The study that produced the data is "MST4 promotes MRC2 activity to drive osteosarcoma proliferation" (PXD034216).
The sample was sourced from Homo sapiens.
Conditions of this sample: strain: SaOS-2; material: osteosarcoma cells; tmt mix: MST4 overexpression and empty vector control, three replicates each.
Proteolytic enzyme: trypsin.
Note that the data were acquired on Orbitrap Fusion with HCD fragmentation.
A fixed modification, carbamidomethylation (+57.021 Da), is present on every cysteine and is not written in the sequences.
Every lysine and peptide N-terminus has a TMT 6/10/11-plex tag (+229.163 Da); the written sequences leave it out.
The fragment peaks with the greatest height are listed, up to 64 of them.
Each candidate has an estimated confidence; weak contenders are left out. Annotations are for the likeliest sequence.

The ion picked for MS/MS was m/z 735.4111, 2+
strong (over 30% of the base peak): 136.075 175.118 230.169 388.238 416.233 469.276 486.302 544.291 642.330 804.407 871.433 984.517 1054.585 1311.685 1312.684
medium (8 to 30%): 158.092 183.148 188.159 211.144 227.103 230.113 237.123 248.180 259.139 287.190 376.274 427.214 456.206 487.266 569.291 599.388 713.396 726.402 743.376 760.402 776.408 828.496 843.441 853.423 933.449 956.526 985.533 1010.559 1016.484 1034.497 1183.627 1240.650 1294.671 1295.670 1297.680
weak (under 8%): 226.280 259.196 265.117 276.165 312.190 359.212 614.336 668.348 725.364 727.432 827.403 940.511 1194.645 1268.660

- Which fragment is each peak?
  158.09 y(1)-NH3, 175.12 y(1), 183.15 int. LP-CO, 211.14 int. LP, 227.10 int. EP, 230.11 int. TQ, 230.17 tag ion, 259.14 y(2)-NH3, 259.20 a(1), 276.17 y(2), 287.19 b(1), 312.19 int. PLT, 388.24 a(2), 416.23 b(2), 456.21 int. PETQ, 469.28 y(4)-NH3, 486.30 y(4), 569.29 int. PETQL, 599.39 y(5), 614.34 a(4), 642.33 b(4), 725.36 b(5)-H2O, 726.40 parent-H2O^2, 743.38 b(5), 828.50 y(7), 843.44 a(6), 853.42 b(6)-H2O, 871.43 b(6), 940.51 y(8)-NH3, 956.53 a(7), 984.52 b(7), 1054.59 y(9), 1183.63 y(10), 1194.65 b(9)

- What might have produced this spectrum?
  GEPETQLPLTR (confidence 0.99)

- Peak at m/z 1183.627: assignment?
  m/z 1183.627 is due to y(10), that is, the last 10 residues (EPETQLPLTR), charge 1+.

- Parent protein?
  Protein CLEC16A (CLEC16A, Q2KHT3), residues 682 to 692.

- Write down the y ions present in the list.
  y1, y2, y4, y5, y7, y9 and y10.